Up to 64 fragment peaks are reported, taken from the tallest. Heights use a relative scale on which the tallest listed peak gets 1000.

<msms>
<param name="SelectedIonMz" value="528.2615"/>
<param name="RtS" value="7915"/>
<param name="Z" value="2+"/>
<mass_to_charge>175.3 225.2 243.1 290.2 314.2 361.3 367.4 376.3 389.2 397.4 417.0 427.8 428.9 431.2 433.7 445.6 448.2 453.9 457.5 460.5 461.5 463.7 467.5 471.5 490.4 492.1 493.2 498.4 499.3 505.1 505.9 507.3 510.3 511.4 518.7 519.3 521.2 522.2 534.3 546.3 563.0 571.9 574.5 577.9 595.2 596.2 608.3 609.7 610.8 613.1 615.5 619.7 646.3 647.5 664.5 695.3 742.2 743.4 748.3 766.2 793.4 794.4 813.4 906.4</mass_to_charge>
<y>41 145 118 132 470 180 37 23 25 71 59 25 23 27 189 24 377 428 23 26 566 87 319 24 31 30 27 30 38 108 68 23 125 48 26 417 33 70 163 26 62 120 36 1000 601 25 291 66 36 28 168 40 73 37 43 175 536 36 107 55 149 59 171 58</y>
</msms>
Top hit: [Acetyl]-SIAFFSADR
P(correct): 99%
Modified residues: acetylation on the N-terminus
Calculated monoisotopic mass: 1054.5084 Da
Error: +0.1 ppm
Bonds covered: 8 of 8
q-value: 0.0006
Source protein: Regulatory-associated protein of mTOR (PAPYR_663, A0ABQ8V0Q0)
Protein positions: 2-10
Species: Paratrimastix pyriformis
Precursor neutral mass: 1054.508 Da
Assignments: {"y5": 595.2, "b4": 461.5, "y6": 742.2, "b3": 314.2, "prec-H2O++": 519.3, "y4": 448.2, "b5": 608.3, "y3": 361.3, "b6": 695.3, "y7": 813.4, "b2-H2O": 225.2, "y2": 290.2, "b2": 243.1, "b7-H2O": 748.3, "y8++": 463.7, "y1": 175.3, "y6 iso1": 743.4, "y4-NH3": 431.2, "y5 iso1": 596.2}

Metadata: In terms of species, the sample is from Paratrimastix pyriformis. Sample conditions: material: cells; tmt channels: differential centrifugation subcellular fractions (LOPIT). Enzymatic digestion was performed using trypsin. Measured on Orbitrap Fusion (CID). Fragment masses are of low resolution, good to about 0.5 m/z.